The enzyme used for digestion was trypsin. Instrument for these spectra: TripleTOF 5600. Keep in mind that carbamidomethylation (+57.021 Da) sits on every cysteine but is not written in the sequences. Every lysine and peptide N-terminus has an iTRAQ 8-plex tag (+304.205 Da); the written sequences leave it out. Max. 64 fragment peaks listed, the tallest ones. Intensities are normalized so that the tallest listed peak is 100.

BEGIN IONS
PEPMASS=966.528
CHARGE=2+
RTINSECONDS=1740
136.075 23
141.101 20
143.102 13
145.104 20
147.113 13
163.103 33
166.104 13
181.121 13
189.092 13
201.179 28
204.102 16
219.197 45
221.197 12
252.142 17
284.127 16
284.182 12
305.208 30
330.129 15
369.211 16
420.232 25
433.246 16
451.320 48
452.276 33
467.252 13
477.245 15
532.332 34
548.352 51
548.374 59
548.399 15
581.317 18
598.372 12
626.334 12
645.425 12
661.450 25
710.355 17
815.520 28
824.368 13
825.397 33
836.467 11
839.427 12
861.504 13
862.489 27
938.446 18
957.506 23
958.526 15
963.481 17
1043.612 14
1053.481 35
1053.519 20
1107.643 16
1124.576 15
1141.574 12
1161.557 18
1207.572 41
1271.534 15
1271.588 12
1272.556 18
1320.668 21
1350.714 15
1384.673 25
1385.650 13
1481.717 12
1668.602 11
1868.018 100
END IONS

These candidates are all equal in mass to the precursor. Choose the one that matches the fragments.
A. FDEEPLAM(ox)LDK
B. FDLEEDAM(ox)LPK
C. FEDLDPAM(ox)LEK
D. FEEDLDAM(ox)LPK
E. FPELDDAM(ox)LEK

Answer: D (FEEDLDAM(ox)LPK). Ion matches (b and y): 5 for A, 8 for B, 4 for C, 12 for D and 4 for E.

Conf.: confident, 99%
Peaks accounted for: y2 548.37; y1 451.32; b1 452.28; b4 825.40; y5-NH3 862.49; y3 661.45; b9 1384.67; p-H2O^2+ 957.51; b9-CH4SO 1320.67; b6 1053.52; b2 581.32; b3 710.36; y7 1107.64; b8 1271.59; b10 1481.72